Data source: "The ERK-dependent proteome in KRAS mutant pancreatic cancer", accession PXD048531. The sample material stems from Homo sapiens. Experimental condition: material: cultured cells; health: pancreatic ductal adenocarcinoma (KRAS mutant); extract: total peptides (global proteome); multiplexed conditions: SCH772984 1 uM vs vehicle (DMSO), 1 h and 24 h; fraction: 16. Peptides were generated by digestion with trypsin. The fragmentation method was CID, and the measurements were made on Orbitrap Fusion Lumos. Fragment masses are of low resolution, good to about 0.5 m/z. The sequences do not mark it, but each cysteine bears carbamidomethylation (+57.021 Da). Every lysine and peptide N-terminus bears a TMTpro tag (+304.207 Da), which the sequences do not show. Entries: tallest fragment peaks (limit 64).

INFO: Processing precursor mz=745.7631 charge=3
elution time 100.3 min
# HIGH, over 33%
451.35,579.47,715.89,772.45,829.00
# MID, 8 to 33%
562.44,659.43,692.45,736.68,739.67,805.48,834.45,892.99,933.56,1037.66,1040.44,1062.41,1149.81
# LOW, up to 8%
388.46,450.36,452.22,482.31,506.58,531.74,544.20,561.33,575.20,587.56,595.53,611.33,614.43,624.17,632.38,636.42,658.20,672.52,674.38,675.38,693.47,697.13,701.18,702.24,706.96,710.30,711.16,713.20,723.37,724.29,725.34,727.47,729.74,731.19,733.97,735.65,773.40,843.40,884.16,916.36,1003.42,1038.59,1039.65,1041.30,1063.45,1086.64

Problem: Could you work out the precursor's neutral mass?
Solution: The calculation (m/z − 1.00728) × 3 returns 2234.267 Da.

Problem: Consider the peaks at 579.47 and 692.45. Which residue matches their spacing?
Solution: The observed gap, 112.98, agrees with the residue mass of leucine or isoleucine (L/I), 113.08.

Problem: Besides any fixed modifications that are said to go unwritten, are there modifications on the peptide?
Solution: Negative.

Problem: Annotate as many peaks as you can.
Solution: y1 = 451.35, y1 13C = 452.22, y2-NH3 = 562.44, y2 = 579.47, y8(2+) = 587.56, b10(2+) = 659.43, y3 = 692.45, y3 13C = 693.47, b11(2+) = 715.89, b12(2+) = 772.45, y4 = 805.48, b13(2+) = 829.00, b5 = 834.45, b14(2+) = 892.99, b6 = 933.56, b7 = 1062.41, b7 13C = 1063.45, y7 = 1086.64, b8 = 1149.81

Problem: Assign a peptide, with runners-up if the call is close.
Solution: DGEEVVESPALLLQK (0.99)

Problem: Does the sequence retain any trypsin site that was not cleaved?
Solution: The peptide contains none.

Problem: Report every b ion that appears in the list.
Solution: b5, b6, b7, b8, b10, b11, b12, b13 and b14.

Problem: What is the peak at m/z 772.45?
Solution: What appears at m/z 772.45 is b12(2+), namely the first 12 residues (DGEEVVESPALL), charge 2+.